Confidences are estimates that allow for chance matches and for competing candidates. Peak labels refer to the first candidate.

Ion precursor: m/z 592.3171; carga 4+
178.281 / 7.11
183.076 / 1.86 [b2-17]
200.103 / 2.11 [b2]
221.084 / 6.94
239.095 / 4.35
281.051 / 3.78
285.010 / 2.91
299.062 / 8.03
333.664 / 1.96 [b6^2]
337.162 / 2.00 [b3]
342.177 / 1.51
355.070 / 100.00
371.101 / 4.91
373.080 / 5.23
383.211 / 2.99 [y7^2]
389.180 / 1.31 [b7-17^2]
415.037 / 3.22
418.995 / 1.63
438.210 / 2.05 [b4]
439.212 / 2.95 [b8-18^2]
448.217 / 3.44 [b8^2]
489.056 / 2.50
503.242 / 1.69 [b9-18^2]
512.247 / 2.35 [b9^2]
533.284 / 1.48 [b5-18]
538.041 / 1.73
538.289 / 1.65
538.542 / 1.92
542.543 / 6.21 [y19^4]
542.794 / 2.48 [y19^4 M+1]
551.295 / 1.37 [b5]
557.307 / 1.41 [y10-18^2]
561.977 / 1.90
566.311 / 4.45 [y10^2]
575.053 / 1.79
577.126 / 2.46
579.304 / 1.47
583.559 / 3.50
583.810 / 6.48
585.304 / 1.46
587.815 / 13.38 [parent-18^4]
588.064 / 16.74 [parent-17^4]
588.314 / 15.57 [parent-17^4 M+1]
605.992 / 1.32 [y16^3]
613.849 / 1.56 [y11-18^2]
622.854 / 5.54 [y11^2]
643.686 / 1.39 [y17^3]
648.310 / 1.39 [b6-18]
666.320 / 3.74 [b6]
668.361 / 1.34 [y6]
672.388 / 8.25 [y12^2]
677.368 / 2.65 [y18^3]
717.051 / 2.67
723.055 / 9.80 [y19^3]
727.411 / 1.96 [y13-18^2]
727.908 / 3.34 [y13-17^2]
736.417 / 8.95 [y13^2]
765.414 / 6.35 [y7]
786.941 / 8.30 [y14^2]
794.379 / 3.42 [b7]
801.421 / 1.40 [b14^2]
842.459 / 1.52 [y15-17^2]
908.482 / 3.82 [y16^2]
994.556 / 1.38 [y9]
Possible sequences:
1) AQHTIDQTQVIHTKPSALSYK (0.99)
Modified residues: none; Molecular formula: C104H168N30O33; Monoisotopic mass: 2365.2390 Da; Mass error: +0.1 ppm; Intensity explained: 48%; Backbone bonds with an ion: 13 of 20; Organism: Bacillus subtilis

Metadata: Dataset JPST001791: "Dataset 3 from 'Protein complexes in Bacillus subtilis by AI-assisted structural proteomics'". Taxon: Bacillus subtilis subsp. subtilis str. 168. In-cell crosslinking mass spectrometry with the cleavable crosslinker DSSO was used to map protein-protein interactions in Bacillus subtilis. For this dataset the soluble proteome of crosslinked cells was separated by protein size exclusion chromatography into pools, each digested, with crosslinked peptides enriched and fractionated by cation exchange and peptide size exclusion chromatography before LC-MS; results were used to validate AlphaFold-Multimer models. Conditions of this sample: strain: 168; material: cells, soluble proteome; treatment: in-cell crosslinking with DSSO; extract: crosslinked peptides enriched by cation exchange and size exclusion chromatography. Digestion enzyme: trypsin. Measured on Orbitrap Fusion Lumos.